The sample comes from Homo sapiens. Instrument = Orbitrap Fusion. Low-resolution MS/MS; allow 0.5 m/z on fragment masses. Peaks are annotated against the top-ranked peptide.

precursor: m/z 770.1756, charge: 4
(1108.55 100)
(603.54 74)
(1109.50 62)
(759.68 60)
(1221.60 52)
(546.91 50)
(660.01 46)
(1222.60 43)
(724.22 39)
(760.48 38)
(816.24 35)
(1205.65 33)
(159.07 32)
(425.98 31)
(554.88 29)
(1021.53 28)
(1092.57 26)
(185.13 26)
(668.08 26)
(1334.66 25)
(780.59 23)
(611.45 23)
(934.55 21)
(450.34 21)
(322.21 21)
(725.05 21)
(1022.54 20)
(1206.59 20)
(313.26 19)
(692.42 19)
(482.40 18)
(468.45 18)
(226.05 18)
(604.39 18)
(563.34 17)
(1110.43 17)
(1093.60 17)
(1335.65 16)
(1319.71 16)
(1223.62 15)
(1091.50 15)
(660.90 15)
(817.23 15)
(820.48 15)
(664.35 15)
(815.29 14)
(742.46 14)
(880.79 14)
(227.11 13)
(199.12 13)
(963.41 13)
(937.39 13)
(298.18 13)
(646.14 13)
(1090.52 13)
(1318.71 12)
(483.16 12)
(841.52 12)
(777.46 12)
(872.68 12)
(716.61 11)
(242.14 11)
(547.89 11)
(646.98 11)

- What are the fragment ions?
  185.13 [y1 +R(+10.01)], 322.21 [y2 +H], 450.34 [y3 +Q], 563.34 [y4 +L], 692.42 [y5 +E], 820.48 [y6 +Q], 934.55 [y7 +N], 1021.53 [y8 +S], 1108.55 [y9 +S], 554.88 [y9++], 1221.60 [y10 +L], 611.45 [y10++], 1334.66 [y11 +L], 759.68 [y13++ +AL], 937.39 [y16++ +ILQ], 777.46 [b7], 963.41 [b8 +W], 482.40 [b8++], 1205.65 [b10 +LE], 603.54 [b10++], 1318.71 [b11 +I], 660.01 [b11++], 716.61 [b12++ +L], 780.59 [b13++ +Q], 816.24 [b14++ +A], 872.68 [b15++ +L], 1090.52 [y9-H2O], 1091.50 [y9-NH3], 668.08 [y11++ or y17+++], 880.79 [y15++ or y22+++], 159.07 [imm. W], 1022.54 [y8 iso1], 1109.50 [y9 iso1], 1206.59 [b10 iso1], 1222.60 [y10 iso1], 1335.65 [y11 iso1]

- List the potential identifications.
  #1 IPQVTTHWLEILQALLLSSNQELQHR(+10.01) - 99%

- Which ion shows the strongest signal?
  The ion observed at m/z 1108.55 is y9. It represents the last 9 residues (SSNQELQHR), charge 1+.

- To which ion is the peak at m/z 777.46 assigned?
  The peak at m/z 777.46 is the ion b7, which here means the first 7 residues (IPQVTTH), charge 1+.